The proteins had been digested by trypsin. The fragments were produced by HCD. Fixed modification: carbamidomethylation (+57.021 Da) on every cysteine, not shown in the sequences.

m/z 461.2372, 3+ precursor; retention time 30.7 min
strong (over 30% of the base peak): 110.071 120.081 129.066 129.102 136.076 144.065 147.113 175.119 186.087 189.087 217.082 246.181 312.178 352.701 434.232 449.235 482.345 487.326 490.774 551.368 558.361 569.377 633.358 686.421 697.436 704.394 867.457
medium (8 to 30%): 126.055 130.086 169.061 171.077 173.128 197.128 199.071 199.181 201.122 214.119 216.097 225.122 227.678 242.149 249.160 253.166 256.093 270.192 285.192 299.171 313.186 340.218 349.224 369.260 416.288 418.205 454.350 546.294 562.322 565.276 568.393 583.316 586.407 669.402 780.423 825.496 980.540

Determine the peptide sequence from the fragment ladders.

The precursor, m/z 461.2372 with charge state 3+, has neutral mass 1380.690 Da.

y series (read from the C-terminus; start 19.018, water plus a proton):
y1 175.119: +156.101 = R
y2 312.178: +137.059 = H
y3 449.235: +137.057 = H
y4 562.322: +113.087 = L/I
y5 633.358: +71.036 = A
y6 704.394: +71.036 = A
y7 867.457: +163.063 = Y
y8 980.540: +113.083 = L/I
Remainder from the last y ion to MH+: 401.16 = an open gap

What the steps support is <401.16>LYAALHHR; they leave the rest open. Leu and Ile weigh the same, so both are written L.

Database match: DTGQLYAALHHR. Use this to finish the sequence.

DTGQ accounts for the 401.16 gap (calc. 401.155).
Total: 1380.690 Da calculated, 1380.690 Da from the precursor.

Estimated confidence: very high, 99%
Assigned peaks: 189.087 [a2], 704.394 [y6], 434.232 [y7(2+)], 867.457 [y7], 175.119 [y1], 633.358 [y5], 136.076 [imm. Y], 449.235 [y3], 110.071 [imm. H], 490.774 [y8(2+)], 217.082 [b2], 352.701 [y6(2+)], 312.178 [y2], 562.322 [y4], 980.540 [y8], 583.316 [y10(2+)], 199.071 [b2-H2O], 299.171 [internal GQL], 546.294 [y9-NH3(2+)], 225.122 [y3(2+)], 256.093 [b3-H2O]
Probably co-isolated: IRVLSQQAAAVVK (3+), giving 147.113 [y1], 246.181 [y2], 270.192 [b2], 369.260 [b3], 416.288 [y4], 482.345 [b4], 487.326 [y5], 558.361 [y6], 569.377 [b5], 686.421 [y7], 697.436 [b6], 825.496 [b7]